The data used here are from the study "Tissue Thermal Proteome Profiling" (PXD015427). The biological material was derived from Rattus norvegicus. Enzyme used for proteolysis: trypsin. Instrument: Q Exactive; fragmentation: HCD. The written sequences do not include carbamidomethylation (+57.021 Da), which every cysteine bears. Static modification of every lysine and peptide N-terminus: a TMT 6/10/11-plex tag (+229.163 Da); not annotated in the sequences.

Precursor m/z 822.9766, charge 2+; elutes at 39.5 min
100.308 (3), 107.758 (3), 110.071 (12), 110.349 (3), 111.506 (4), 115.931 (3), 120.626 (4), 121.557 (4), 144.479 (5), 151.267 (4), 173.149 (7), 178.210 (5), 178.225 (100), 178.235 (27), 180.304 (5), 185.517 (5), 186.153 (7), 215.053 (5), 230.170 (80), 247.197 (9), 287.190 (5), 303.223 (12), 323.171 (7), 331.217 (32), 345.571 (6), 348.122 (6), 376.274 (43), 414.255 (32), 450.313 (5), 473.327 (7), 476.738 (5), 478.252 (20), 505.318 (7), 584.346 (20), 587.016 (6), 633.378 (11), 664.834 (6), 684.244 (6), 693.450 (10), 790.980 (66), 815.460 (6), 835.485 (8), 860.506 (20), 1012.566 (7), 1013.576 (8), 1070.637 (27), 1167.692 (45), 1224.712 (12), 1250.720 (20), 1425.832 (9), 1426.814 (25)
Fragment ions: y1 +K (376.274); y2 +E (505.318); y3 +Q (633.378); y5 +NL (860.506); y7 +PI (1070.637); y8 +P (1167.692); y8(2+) (584.346); b1 +T (331.217); b2 +M[Oxidation] (478.252); b7 (1012.566); y9-CH4SO (1250.720); b2-CH4SO (414.255); b6-CH4SO (835.485); a1 (303.223); tag ion (230.170); b7 M+1 (1013.576)
Shortlist:
1. TM[Oxidation]PPINLQEK (confidence 99%)
Mods: oxidation on M2
Explained intensity: 49%
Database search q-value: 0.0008
Source protein: Enhancer of mRNA-decapping protein 4 (Edc4, Q3ZAV8)
Residues: 68-77
Organism: Rattus norvegicus
Neutral mass: 1643.939 Da
Residues the ladder does not order: P4-I5, N6-L7